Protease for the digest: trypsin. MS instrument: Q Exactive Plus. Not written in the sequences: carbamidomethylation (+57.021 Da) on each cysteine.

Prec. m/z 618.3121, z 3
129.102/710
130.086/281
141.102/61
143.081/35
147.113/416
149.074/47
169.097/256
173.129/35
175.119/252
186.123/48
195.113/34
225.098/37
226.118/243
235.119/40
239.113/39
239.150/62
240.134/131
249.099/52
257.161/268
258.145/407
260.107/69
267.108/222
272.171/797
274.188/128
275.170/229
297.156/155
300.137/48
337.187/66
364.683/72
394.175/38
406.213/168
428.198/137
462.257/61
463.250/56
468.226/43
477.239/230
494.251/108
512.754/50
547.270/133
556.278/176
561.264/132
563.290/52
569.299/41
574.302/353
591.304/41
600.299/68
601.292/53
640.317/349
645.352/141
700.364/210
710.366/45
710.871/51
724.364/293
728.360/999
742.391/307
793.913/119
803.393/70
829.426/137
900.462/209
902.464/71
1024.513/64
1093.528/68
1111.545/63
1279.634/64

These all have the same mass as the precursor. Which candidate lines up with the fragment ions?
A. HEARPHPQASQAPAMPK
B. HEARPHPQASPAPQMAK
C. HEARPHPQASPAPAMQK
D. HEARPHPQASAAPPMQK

Which one? C, HEARPHPQASPAPAMQK.

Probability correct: 99%
Assignments:
- y1-H2O, 129.10
- y1-NH3, 130.09
- internal-PA-CO, 141.10
- y1, 147.11
- internal-PA, 169.10
- internal-PQ, 226.12
- internal-PH, 235.12
- a2, 239.11
- internal-APA, 240.13
- b2-H2O, 249.10
- y2-H2O, 257.16
- y2-NH3, 258.15
- internal-MQ, 260.11
- b2, 267.11
- y2, 275.17
- internal-PQA, 297.16
- internal-PAM, 300.14
- internal-PAPA, 337.19
- b6^2+, 364.68
- y3, 406.21
- internal-PAMQ, 428.20
- internal-ARPH, 462.26
- internal-PAPAM, 468.23
- b8^2+, 477.24
- b4, 494.25
- b9^2+, 512.75
- b10-H2O^2+, 547.27
- b10^2+, 556.28
- y11^2+, 563.29
- y5, 574.30
- b5, 591.30
- b12^2+, 640.32
- a6, 700.36
- b14^2+, 724.36
- b6, 728.36
- y7, 742.39
- y15^2+, 793.91
- y8, 829.43
- y9, 900.46
- b9, 1024.51
- b10-H2O, 1093.53
- b10, 1111.55
- b12, 1279.63